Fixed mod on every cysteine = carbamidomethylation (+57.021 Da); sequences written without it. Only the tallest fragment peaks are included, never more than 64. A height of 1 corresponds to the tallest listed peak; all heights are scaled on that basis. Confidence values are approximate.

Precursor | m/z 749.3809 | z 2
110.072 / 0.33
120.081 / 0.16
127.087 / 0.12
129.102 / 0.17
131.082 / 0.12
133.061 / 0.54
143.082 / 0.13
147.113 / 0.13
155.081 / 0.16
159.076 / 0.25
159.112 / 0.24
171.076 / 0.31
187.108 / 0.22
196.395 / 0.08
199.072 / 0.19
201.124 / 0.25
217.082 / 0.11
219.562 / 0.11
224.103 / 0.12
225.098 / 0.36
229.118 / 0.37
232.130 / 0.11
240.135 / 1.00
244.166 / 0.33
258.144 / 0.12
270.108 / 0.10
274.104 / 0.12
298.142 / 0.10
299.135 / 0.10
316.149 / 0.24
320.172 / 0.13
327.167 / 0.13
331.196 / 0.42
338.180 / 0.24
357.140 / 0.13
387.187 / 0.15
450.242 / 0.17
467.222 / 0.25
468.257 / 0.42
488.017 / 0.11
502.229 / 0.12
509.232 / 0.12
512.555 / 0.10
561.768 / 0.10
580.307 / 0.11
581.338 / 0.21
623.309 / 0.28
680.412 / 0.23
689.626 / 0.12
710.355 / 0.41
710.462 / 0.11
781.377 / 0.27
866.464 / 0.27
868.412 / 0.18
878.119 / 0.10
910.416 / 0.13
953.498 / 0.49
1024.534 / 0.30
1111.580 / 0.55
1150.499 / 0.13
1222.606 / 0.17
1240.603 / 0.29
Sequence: ASVESASGEVLHSPK
Assignment confidence: confident, 99%
Formula: C63H104N18O24
Precursor error: +0.1 ppm
Explained intensity: 63%
Cleavages seen: 12 of 14
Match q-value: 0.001
Specificity: one end was not made by the enzyme
Order not fixed by the main ion series: A1-S2, G8-E9
Labelled peaks: 110.07 immonium H, 129.10 y1-H2O, 131.08 a2, 147.11 y1, 159.08 b2, 159.11 internal SV-CO, 187.11 internal SV, 199.07 internal ES-H2O, 201.12 internal VE-CO, 217.08 internal ES, 225.10 internal HS, 229.12 internal VE, 240.14 b3-H2O, 244.17 y2, 258.14 b3, 274.10 internal SGE, 316.15 internal SVE, 320.17 internal LHS-H2O, 331.20 y3, 338.18 internal LHS, 387.19 b4, 450.24 y4-H2O, 468.26 y4, 581.34 y5, 680.41 y6, 866.46 y8, 953.50 y9, 1024.53 y10, 1111.58 y11, 1222.61 y12-H2O, 1240.60 y12

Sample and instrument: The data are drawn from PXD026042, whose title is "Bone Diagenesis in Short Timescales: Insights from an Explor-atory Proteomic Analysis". Sample organism: Rattus rattus. Conditions of this sample: material: limb bone; extract: acid-insoluble guanidine hydrochloride extract. The sample was digested using trypsin. The instrument was Q Exactive HF.